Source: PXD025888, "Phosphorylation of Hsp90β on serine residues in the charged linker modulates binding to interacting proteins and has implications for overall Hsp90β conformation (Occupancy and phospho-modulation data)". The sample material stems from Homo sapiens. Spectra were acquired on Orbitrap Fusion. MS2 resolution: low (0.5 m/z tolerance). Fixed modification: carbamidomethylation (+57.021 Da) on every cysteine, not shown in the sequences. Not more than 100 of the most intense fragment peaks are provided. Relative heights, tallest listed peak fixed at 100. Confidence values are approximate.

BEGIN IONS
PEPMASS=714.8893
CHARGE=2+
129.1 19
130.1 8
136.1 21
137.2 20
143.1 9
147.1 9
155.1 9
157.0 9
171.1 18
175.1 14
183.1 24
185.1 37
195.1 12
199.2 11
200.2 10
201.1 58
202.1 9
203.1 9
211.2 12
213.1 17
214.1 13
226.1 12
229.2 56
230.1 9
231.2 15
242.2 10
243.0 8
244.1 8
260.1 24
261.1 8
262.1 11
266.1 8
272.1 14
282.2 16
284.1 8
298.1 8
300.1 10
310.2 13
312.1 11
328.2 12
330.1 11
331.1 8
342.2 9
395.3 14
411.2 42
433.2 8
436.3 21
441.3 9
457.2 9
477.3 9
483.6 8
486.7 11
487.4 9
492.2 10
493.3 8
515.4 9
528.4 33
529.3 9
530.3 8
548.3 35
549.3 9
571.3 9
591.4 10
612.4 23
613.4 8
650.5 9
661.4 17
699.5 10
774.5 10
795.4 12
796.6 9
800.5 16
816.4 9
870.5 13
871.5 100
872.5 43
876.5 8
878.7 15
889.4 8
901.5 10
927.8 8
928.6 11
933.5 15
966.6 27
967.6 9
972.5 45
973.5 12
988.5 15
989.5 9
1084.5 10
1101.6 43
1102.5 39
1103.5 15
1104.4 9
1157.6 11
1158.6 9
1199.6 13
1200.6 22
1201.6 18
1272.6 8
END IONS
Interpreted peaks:
185.1	y1 +R[Label:13C(6)15N(4)]
411.2	y3 +PE
548.3	y4 +H
661.4	y5 +L
774.5	y6 +L
871.5	y7 +P
436.3	y7++
972.5	y8 +T
1101.6	y9 +E
1200.6	y10 +V
650.5	y11++ +V
229.2	b2 +EV
328.2	b3 +V
457.2	b4 +E
211.2	b2-H2O
310.2	b3-H2O
201.1	a2
549.3	y4 M+1
872.5	y7 M+1
973.5	y8 M+1
1201.6	y10 M+1
Sequence: EVVETPLLHPER[Label:13C(6)15N(4)]
Estimated confidence: very high
Modifications: a heavy SILAC label on R12; Elemental formula: C57[13C]6H103N13[15N]4O20; Theoretical neutral mass: 1427.7648 Da; Mass error: -0.5 ppm; Backbone bonds with an ion: 10 of 11; Measured neutral mass: 1427.764 Da; Order taken from the database: P10-E11